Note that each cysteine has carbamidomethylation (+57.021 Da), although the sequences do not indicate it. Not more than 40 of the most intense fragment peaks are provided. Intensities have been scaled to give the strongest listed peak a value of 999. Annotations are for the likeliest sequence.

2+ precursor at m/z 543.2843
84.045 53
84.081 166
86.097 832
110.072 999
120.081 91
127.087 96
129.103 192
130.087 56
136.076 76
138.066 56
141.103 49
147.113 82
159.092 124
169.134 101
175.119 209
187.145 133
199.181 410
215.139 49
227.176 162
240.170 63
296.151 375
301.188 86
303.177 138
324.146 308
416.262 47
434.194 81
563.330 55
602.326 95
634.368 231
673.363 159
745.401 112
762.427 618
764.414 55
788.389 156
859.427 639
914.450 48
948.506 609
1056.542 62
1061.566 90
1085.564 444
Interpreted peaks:
y1 +R: 175.119
y2 +Q: 303.177
y3 +L: 416.262
y4 +F: 563.330
y5 +A: 634.368
y6 +Q: 762.427
y7 +W: 948.506
b2 +HW: 324.146
y6-NH3: 745.401
b3-H2O: 434.194
a2: 296.151
precursor: 1085.564
imm(Q-NH3): 84.045
imm(L/I): 86.097
imm(H): 110.072
imm(F): 120.081
imm(W): 159.092
Matches:
1) HWQAFLQR	99%
Monoisotopic mass: 1084.5566 Da
Error: -2.4 ppm
Explained intensity: 63%
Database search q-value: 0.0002
Neutral mass: 1084.554 Da

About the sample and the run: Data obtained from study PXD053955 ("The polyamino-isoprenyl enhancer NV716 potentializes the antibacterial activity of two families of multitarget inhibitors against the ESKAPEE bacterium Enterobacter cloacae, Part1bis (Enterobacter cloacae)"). Taxon: Enterobacter cloacae. Conditions of this sample: strain: ATCC 23355; material: cell lysate; extract: streptavidin enrichment of click-labelled proteins. Enzymatic digestion was performed using trypsin. The mass spectrometer used for acquisition was Q Exactive Plus. Multiply charged fragments may be listed at their singly charged m/z, since the data were charge-deconvoluted.